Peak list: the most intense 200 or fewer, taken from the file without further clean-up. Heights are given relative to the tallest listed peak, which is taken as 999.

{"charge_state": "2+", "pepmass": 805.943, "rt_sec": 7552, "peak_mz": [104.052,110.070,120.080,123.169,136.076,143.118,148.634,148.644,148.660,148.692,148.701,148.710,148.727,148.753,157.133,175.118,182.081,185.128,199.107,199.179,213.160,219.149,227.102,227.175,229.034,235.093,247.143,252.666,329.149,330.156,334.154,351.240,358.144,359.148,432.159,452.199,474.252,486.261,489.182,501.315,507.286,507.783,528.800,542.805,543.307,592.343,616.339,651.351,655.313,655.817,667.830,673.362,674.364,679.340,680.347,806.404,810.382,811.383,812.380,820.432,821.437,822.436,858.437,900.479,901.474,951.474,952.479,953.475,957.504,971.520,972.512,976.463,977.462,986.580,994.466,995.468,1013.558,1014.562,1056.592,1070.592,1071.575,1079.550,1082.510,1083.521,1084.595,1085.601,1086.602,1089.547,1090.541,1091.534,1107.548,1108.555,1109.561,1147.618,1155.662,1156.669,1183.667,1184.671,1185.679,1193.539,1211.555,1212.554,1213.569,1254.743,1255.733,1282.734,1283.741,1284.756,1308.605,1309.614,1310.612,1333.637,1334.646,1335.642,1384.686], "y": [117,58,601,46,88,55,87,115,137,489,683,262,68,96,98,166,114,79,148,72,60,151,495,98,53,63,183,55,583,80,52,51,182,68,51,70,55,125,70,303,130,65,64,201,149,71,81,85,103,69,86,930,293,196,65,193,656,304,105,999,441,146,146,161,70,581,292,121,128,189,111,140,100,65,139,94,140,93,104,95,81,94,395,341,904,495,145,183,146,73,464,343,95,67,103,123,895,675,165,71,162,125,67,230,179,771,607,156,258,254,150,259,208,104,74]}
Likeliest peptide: IISSDRDLLAVVFY
Match probability: 0.99
Other possibilities: -
Mods: none | Molecular formula: C75H119N17O22 | Calculated monoisotopic mass: 1609.8716 Da | Bonds covered: 7 of 13 | Protein: X-ray repair cross-complementing protein 6 (XRCC6, P12956) | Protein's organism: Homo sapiens | Measured neutral mass: 1609.871 Da | Specificity: one end was not made by the enzyme | Residues the ladder does not order: S3-L8
Fragment assignments: imm(F) 120.08; imm(Y) 136.08; y1 182.08; a2 199.18; b2 227.18; y2 329.15; y2 iso1 330.16; b9(2+) 507.29; b9(2+) iso1 507.78; b10(2+) 542.81; b10(2+) iso1 543.31; b11(2+) 592.34; b8 900.48; b9 1013.56; b9 iso1 1014.56; b10 1084.60; b10 iso1 1085.60; b10 iso2 1086.60; b11 1183.67; b11 iso1 1184.67; b11 iso2 1185.68; a12 1254.74; b12 1282.73; b12 iso1 1283.74

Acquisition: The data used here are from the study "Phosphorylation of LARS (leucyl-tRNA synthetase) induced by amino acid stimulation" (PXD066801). The biological source of the sample is Homo sapiens. Recorded for this sample: strain: HEK293T; material: cells; genotype: overexpression of FLAG-tagged LARS; extract: anti-FLAG affinity purification, in-gel digest of LARS band. Digested with trypsin. For these measurements the instrument was Orbitrap Eclipse.